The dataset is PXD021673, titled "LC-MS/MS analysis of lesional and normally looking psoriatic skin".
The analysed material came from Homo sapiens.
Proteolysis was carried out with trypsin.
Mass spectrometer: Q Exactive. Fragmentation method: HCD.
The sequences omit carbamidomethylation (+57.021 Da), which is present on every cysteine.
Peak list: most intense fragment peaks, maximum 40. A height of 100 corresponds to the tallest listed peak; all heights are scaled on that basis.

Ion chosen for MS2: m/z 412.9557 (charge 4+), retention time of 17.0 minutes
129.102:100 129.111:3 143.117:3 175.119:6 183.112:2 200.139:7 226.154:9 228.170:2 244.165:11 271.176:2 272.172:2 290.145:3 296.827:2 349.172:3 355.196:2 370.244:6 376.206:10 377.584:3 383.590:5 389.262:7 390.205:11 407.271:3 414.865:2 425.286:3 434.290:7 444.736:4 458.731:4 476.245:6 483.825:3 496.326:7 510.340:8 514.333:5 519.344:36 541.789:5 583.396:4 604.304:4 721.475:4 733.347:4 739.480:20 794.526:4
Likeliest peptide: RGRQGSHHEQSVDR (confidence 90%)
Modified residues: none; Elemental formula: C64H105N29O23; Mass error: -0.1 ppm; Matched intensity: 13%; Bond coverage: 6 of 13; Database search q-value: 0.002
Identified fragments:
a1: 129.111
y1: 175.119
y2: 290.145
b9+++: 349.172
b7++: 390.205
b8++: 458.731
y4: 476.245
y5: 604.304
y6: 733.347